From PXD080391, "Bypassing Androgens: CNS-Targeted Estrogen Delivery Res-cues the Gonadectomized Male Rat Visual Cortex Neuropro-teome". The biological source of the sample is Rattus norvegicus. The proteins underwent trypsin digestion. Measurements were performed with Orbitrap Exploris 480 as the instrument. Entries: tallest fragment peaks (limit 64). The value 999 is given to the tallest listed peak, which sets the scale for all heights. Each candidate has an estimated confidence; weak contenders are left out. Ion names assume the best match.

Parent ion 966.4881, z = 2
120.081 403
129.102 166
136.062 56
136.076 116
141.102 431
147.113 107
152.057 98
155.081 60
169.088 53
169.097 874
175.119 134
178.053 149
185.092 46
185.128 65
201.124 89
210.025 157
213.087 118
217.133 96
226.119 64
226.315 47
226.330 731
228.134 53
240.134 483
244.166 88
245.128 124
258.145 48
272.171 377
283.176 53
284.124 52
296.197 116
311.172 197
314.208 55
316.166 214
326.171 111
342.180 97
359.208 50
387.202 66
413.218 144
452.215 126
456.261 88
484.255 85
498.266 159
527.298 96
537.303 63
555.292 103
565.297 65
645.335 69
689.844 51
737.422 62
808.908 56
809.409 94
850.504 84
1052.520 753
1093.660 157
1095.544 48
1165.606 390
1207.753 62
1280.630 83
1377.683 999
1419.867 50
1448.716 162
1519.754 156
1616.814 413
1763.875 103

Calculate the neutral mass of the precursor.
Subtract 1.00728 from the m/z and multiply the result by 2: 1930.962 Da.

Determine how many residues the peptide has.
17 amino acid residues.

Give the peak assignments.
imm(F) 120.08, imm(Y) 136.08, a2 141.10, b2 169.10, y1 175.12, internal PD-28 185.09, internal PD 213.09, internal PF-28 217.13, internal PAA 240.13, internal PF 245.13, y2 272.17, internal APD 284.12, b3 316.17, internal PDI 326.17, internal PFP 342.18, internal FPAA 387.20, b4 413.22, internal PAAPD 452.22, a5 456.26, b5 484.26, y4 498.27, a6 527.30, b6 555.29, internal PAAPDI 565.30, y5 645.34, y14(2+) 808.91, y14(2+) M+1 809.41, y8 1052.52, y9 1165.61, y10 1280.63, y11 1377.68, y12 1448.72, y13 1519.75, y14 1616.81, y15 1763.88

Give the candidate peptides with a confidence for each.
1. APFPAAPDIPYFFPEPR (99%)

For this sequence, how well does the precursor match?
Computed m/z 966.4882, giving -0.1 ppm error.